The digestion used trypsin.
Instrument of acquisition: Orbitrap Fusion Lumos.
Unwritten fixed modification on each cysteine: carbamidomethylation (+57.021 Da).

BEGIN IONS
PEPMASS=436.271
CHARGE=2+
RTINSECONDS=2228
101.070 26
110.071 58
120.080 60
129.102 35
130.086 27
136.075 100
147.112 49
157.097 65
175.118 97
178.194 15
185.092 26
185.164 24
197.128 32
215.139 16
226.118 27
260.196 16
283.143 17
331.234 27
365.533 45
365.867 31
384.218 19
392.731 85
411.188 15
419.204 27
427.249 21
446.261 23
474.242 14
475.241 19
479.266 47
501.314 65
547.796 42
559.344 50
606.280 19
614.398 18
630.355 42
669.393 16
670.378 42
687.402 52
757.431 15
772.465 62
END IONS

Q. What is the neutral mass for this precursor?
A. 870.527 Da, where the mass equals 2 times (m/z − 1.00728).

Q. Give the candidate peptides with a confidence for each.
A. VGTLQVVR
Estimated confidence: highly likely, 95%

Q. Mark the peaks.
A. 175.118 is y1, 157.097 is b2, 501.314 is y4, 772.465 is y7, 129.102 is a2, 101.070 is Q immonium, 614.398 is y5
Likely also present: SPQLDALK [z=2] - 147.112 is y1, 185.092 is b2, 260.196 is y2, 331.234 is y3, 446.261 is y4, 559.344 is y5, 687.402 is y6